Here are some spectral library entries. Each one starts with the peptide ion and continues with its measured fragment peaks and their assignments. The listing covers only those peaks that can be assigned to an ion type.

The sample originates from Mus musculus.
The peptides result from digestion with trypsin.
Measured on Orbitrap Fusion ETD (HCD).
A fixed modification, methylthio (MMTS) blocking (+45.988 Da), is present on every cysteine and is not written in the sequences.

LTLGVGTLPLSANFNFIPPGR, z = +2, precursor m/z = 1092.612
120.081 4 F immonium
175.119 3 y1+
187.144 3 a2+
197.128 4 b2-H2O+
215.139 4 b2+
254.150 4 int. TLG-H2O
270.181 3 int. LGV
272.161 4 int. TLG
310.213 3 b3-H2O+
329.191 5 y3+
367.233 3 b4-H2O+
371.229 4 int. TLGV
385.244 4 b4+
408.237 4 y4-H2O+
409.223 4 y4-NH3+
426.247 87 y4+
456.319 3 a5+
466.304 3 b5-H2O+
484.314 3 b5+
523.325 6 b6-H2O+
539.331 5 y5+
624.372 11 b7-H2O+
642.382 3 b7+
737.455 8 b8-H2O+
800.437 4 y7+
947.511 3 y8+
1061.552 5 y9+
1132.589 7 y10+
1219.622 12 y11+
1332.707 4 y12+
1412.736 5 y13-NH3+
1429.760 100 y13+
1542.846 10 y14+
1643.886 5 y15+
1700.912 17 y16+
Match confidence: confident, 99%

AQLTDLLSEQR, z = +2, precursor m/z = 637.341
175.119 38 y1+
183.076 30 b2-NH3+
200.103 69 b2+
303.178 19 y2+
313.187 16 b3+
519.254 46 y4+
632.338 42 y5+
745.421 55 y6+
860.449 52 y7+
961.498 92 y8+
1074.580 100 y9+
Match confidence: confident, 99%

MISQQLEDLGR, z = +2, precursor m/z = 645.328
175.119 64 y1+
217.136 100 a2+
245.131 18 b2+
344.156 12 int. SQQ
345.223 14 y3+
358.162 18 int. LED
460.254 12 y4+
589.296 33 y5+
702.384 42 y6+
813.424 20 y7-NH3+
941.484 17 y8-NH3+
958.499 25 y8+
1045.530 96 y9+
Match confidence: confident, 99%

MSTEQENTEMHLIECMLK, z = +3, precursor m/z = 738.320
129.102 100 y1-H2O+
130.086 34 y1-NH3+
147.113 77 y1+
191.085 24 a2+
219.080 21 b2+
260.196 21 y2+
302.118 27 b3-H2O+
540.237 27 y4+
669.279 26 y5+
754.352 26 y12++
782.363 49 y6+
895.448 29 y7+
1032.519 39 y8+
1163.533 25 y9+
Match confidence: confident, 99%

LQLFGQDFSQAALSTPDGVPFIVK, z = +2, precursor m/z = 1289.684
120.080 7 F immonium
147.112 6 y1+
217.134 5 int. PF-CO
242.150 29 b2+
245.128 15 int. PF
246.181 5 y2+
355.234 14 b3+
358.212 24 int. PFI
359.265 8 y3+
448.183 8 int. FGQD
457.278 12 int. VPFI
603.386 100 y5+
670.355 5 b6-NH3+
687.375 5 b6+
759.477 17 y7+
802.405 10 b7+
971.553 44 y9+
1072.603 15 y10+
1159.631 27 y11+
1164.578 5 b10+
1235.592 5 b11+
1343.767 17 y13+
1344.762 17 y13+ M+1
1414.799 17 y14+
1629.885 12 y16+
Match confidence: confident, 99%